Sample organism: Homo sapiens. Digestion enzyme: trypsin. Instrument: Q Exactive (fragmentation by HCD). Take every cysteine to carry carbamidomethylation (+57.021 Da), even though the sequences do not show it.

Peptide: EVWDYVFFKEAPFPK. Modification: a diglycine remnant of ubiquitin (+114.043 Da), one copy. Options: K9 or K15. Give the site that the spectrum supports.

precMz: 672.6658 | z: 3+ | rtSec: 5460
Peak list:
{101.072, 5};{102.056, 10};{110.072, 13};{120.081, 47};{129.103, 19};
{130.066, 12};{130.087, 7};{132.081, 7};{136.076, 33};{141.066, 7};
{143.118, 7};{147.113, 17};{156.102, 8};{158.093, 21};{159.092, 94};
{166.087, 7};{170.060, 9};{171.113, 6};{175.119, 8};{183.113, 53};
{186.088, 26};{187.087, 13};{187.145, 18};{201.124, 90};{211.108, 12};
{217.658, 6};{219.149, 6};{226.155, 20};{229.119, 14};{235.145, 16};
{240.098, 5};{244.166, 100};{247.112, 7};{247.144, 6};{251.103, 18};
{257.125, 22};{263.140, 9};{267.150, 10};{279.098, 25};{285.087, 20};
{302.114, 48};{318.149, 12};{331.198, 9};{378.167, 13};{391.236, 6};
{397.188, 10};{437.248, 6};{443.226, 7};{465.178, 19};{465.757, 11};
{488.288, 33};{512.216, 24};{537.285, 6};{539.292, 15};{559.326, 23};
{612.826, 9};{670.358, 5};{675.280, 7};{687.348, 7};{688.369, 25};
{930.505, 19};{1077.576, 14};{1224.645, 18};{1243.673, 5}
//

y2 at 244.166, y4 at 488.288 and y6 at 688.369: consistent with K9, not with K15. The position is K9, as in EVWDYVFFK(gg)EAPFPK.

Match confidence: 90%
Annotated peaks: 102.056: a1; 120.081: imm(F); 129.103: y1-H2O; 130.087: y1-NH3; 136.076: imm(Y); 147.113: y1; 159.092: imm(W); 201.124: a2; 211.108: b2-H2O; 219.149: int VF-CO; 226.155: y2-H2O; 229.119: b2; 235.145: int YV-CO; 244.166: y2; 247.144: int VF; 251.103: int DY-CO; 263.140: int YV; 279.098: int DY; 302.114: int WD; 378.167: int DYV; 391.236: y3; 397.188: b3-H2O; 443.226: int K(gg)EA; 465.178: int WDY; 465.757: y7 2+; 488.288: y4; 512.216: b4-H2O; 537.285: int FFK(gg); 539.292: y8 2+; 559.326: y5; 612.826: y9 2+; 670.358: y6-H2O; 675.280: b5-H2O; 688.369: y6; 930.505: y7; 1077.576: y8; 1224.645: y9